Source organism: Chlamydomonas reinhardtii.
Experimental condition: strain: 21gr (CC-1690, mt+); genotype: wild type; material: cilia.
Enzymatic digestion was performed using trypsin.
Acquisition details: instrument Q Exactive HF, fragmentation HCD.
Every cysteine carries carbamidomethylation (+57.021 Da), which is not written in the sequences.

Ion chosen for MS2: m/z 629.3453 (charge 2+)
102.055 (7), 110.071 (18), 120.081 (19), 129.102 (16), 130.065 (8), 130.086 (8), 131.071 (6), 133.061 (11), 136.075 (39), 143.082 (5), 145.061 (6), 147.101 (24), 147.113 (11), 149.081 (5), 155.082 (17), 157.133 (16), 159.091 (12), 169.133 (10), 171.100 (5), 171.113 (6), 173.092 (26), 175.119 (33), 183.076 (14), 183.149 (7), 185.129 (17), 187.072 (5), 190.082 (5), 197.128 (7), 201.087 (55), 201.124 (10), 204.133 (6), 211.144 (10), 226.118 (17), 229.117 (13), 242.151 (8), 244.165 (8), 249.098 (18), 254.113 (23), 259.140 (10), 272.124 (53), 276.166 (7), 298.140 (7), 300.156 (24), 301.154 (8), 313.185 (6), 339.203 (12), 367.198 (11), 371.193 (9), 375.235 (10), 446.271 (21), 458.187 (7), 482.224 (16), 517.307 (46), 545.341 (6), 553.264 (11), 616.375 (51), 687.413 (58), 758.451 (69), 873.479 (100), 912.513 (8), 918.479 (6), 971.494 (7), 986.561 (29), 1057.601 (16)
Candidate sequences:
  EAALDAAVAAVTR (prob. 99%)
Mods: none
Taxon: Chlamydomonas reinhardtii
Neutral mass: 1256.676 Da
Fragment matches:
102.06 a1
143.08 int. AA
157.13 int. AL-28
171.11 int. AV
173.09 a2
175.12 y1
183.08 b2-18
185.13 int. AL
187.07 int. DA
201.09 b2
201.12 int. VT
229.12 int. LD
242.15 int. AAV
254.11 b3-18
259.14 y2-17
272.12 b3
276.17 y2
300.16 int. ALD
313.19 int. AAVA
367.20 b4-18
371.19 int. AALD
375.24 y3
446.27 y4
482.22 b5-18
517.31 y5
553.26 b6-18
616.38 y6
687.41 y7
758.45 y8
873.48 y9
986.56 y10
1057.60 y11